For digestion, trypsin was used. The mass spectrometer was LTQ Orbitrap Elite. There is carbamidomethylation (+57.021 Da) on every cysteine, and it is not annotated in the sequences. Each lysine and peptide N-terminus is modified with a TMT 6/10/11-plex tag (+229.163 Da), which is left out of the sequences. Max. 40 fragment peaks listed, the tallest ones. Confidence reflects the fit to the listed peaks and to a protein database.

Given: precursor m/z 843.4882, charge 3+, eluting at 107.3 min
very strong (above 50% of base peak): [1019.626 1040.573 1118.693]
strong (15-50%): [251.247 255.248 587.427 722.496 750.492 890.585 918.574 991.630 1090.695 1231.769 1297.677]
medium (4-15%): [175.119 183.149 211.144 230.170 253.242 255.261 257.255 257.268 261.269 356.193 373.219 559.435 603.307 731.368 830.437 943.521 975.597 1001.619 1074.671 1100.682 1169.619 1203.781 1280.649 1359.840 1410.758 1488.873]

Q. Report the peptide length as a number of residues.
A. 18 residues.

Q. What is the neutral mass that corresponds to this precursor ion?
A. Computed: 2527.443 Da. Method: (m/z − 1.00728) × 3.

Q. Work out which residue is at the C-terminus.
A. Arginine, written R.

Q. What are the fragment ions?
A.
y1 175.119
y3 373.219
y5 603.307
y6 731.368
y7 830.437
y8 943.521
y9 1040.573
y10 1169.619
y11 1297.677
y12 1410.758
b1 587.427
b2 750.492
b4 918.574
b5 1019.626
b6 1118.693
b8 1359.840
b9 1488.873
y3-NH3 356.193
y11-NH3 1280.649
b5-H2O 1001.619
b6-H2O 1100.682
a1 559.435
a2 722.496
a4 890.585
a5 991.630
internal PL-CO 183.149
internal PL 211.144
tag ion 230.170

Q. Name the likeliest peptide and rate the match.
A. KYPATVIQEPLVQTEPTR
ID confidence: 0.99

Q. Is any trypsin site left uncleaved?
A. Uncut after K1; total 1.

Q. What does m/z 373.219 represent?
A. The peak at m/z 373.219 is y3: the last 3 residues (PTR), charge 1+.

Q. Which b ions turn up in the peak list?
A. b1, b2, b4, b5, b6, b8 and b9.